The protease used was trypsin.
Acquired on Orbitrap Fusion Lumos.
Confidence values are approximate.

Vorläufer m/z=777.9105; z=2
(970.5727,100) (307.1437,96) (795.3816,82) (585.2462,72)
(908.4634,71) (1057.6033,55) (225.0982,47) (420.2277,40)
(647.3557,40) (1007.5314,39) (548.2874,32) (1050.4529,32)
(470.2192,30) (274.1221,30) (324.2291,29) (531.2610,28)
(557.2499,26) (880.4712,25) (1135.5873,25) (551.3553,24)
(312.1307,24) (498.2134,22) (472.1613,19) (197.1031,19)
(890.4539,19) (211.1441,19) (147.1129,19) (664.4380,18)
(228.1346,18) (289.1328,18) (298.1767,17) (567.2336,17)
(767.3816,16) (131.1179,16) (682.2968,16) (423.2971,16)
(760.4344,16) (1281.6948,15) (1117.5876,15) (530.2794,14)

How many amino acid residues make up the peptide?
13 amino acid residues.

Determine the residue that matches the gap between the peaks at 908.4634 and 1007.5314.
The distance between the peaks is 99.0680, which fits the residue mass of valine (V), 99.0684.

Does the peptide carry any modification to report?
Yes. Mods: carbamidomethylation on C2 and carbamidomethylation on C12.

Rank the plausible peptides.
IC[Carbamidomethyl]SHSPLIVQLC[Carbamidomethyl]K - 99%

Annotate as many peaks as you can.
y1 at 147.1129; internal SH-CO at 197.1031; internal PL at 211.1441; internal SH at 225.0982; internal VQ at 228.1346; b2 at 274.1221; y2-H2O at 289.1328; internal SPL at 298.1767; y2 at 307.1437; internal SHS at 312.1307; internal PLI at 324.2291; y3 at 420.2277; internal PLIV at 423.2971; a4 at 470.2192; internal C[Carbamidomethyl]SHS at 472.1613; b4 at 498.2134; y4-H2O at 530.2794; y4-NH3 at 531.2610; y4 at 548.2874; internal PLIVQ at 551.3553; a5 at 557.2499; b5-H2O at 567.2336; b5 at 585.2462; y5 at 647.3557; internal PLIVQL at 664.4380; b6 at 682.2968; y6 at 760.4344; a7 at 767.3816; b7 at 795.3816; a8 at 880.4712; b8-H2O at 890.4539; b8 at 908.4634; y8 at 970.5727; b9 at 1007.5314; y9 at 1057.6033; b10-H2O at 1117.5876; b10 at 1135.5873; y11 at 1281.6948

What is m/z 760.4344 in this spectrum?
At m/z 760.4344: y6, corresponding to the last 6 residues (IVQLCK), charge 1+.